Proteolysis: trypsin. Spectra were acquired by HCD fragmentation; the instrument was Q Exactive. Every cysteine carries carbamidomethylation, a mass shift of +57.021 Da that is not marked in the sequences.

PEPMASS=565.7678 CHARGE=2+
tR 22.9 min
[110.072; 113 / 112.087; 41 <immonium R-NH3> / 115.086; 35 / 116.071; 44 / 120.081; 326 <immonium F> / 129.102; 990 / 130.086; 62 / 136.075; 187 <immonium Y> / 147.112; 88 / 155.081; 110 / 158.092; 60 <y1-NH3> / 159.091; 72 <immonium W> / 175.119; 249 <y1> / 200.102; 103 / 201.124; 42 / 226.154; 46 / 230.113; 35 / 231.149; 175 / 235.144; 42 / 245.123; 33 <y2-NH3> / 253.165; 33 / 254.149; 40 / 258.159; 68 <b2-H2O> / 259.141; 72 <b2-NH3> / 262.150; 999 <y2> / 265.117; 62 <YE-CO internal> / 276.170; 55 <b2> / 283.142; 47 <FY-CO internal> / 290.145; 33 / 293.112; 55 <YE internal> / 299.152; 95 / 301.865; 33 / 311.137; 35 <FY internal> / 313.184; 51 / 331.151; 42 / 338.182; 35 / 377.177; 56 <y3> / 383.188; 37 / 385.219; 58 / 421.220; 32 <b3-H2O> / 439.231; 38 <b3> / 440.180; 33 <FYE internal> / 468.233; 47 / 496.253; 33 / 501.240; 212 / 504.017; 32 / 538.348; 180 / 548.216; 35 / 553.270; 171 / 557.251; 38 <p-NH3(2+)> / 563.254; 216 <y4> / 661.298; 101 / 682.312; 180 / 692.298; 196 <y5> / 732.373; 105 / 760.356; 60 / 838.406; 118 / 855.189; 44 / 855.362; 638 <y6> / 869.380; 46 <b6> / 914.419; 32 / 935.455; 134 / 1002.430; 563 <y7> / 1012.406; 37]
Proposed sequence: KFYEWDSR
How sure: very high
Modified residues: none
Calculated monoisotopic mass: 1129.5193 Da
Mass error: +1.6 ppm
Matched intensity: 52%
Observed mass: 1129.521 Da
Order not fixed by the main ion series: none